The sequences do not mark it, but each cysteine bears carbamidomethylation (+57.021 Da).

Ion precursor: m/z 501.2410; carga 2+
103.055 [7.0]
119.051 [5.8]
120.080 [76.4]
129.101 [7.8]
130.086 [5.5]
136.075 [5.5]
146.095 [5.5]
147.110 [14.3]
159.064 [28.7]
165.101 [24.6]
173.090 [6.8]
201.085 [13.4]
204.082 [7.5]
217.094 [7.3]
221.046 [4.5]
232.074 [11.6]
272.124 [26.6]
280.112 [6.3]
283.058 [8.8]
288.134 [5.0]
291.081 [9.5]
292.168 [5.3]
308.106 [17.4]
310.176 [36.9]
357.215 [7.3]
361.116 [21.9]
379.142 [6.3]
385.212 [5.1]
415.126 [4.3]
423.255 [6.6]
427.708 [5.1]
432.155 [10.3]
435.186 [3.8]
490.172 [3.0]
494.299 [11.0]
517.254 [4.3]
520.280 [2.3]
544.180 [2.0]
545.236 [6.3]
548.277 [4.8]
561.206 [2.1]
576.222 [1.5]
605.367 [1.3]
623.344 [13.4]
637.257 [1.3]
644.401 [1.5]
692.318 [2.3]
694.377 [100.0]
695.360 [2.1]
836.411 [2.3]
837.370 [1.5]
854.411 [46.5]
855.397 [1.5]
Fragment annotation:
147.11 y1 +K
310.18 y2 +Y
423.26 y3 +I
494.30 y4 +A
623.34 y5 +E
694.38 y6 +A
854.41 y7 +C
427.71 y7²⁺
308.11 b2 +FC
379.14 b3 +A
692.32 b6 +EAI
129.10 y1-H2O
130.09 y1-NH3
292.17 y2-H2O
836.41 y7-H2O
490.17 b4-H2O
561.21 b5-H2O
837.37 b7-H2O
280.11 a2
201.09 AE internal
204.08 CA-CO internal
232.07 CA internal
272.12 AEA internal
361.12 CAE internal
432.16 CAEA internal
120.08 imm. F
136.08 imm. Y
Leading candidate: FCAEAIYK
Match probability: 99%
Modifications: only the fixed ones | Molecular formula: C46H68N10O13S | Precursor mass error: -1.4 ppm | Share of listed intensity explained: 74% | Cleavages seen: 7 of 7 | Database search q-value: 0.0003 | Protein match: Ribulose bisphosphate carboxylase large chain (rbcL, O03042) | Residues: 220-227 | Organism: Arabidopsis thaliana | Neutral mass: 1000.467 Da | Peptide ends: one end was not made by the enzyme

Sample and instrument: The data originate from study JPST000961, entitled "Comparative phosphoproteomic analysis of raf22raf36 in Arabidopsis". Sample source (organism): Arabidopsis thaliana. Cleaved with trypsin. The data come from TripleTOF 5600.